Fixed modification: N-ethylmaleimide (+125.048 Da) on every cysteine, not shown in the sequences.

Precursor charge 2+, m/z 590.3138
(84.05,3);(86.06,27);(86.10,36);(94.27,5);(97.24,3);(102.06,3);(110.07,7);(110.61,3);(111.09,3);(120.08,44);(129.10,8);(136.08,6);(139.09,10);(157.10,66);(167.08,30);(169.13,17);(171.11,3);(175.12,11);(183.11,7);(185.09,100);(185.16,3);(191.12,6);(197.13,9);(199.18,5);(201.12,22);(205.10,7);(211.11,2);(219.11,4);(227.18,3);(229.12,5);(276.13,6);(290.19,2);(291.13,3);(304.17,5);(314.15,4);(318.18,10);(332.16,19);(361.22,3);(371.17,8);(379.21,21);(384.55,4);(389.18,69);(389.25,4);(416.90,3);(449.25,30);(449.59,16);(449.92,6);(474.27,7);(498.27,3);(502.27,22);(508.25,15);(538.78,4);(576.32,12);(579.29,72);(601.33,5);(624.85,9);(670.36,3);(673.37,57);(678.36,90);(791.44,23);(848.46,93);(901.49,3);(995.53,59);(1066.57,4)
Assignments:
m/z 84.05: E-H2O immonium
m/z 86.06: a1
m/z 86.10: L/I immonium
m/z 102.06: E immonium
m/z 120.08: F immonium
m/z 157.10: a2
m/z 167.08: b2-H2O
m/z 171.11: int. GL
m/z 175.12: y1
m/z 185.09: b2
m/z 191.12: int. AF-CO
m/z 205.10: int. FG
m/z 219.11: int. AF
m/z 276.13: int. AFG
m/z 304.17: a3
m/z 314.15: b3-H2O
m/z 318.18: int. FGL
m/z 332.16: b3
m/z 371.17: b4-H2O
m/z 379.21: y3
m/z 389.18: b4
m/z 474.27: a5
m/z 498.27: y9++
m/z 502.27: b5
m/z 508.25: y4
m/z 579.29: y5
m/z 601.33: b6
m/z 678.36: y6
m/z 791.44: y7
m/z 848.46: y8
m/z 995.53: y9
m/z 1066.57: y10
Peptide candidates:
1. [+42.0106]-AAFGLVAEGFR (85%)
2. something unlisted (15%)
Chemical formula: C55H82N14O15; Theoretical neutral mass: 1178.6084 Da; Precursor error: +3.9 ppm; Observed mass: 1178.613 Da; Residues the ladder does not order: G9-F10

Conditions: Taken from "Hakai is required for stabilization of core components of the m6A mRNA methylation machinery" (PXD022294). The sample under study is from Drosophila melanogaster. The study asks how the E3 ubiquitin ligase Hakai contributes to the m6A mRNA methyltransferase complex in Drosophila S2R+ cells. Proteome analyses compared Hakai-depleted cells with lacZ dsRNA control cells using SILAC forward and reverse label swaps, and label-free proteomes were acquired for control knockdowns. Sample conditions: strain: S2R+; material: cells; silac mix: Hakai knockdown (heavy) vs lacZ control knockdown (light), forward. Cleavage enzyme: trypsin. Instrument: Q Exactive Plus (fragmentation by HCD).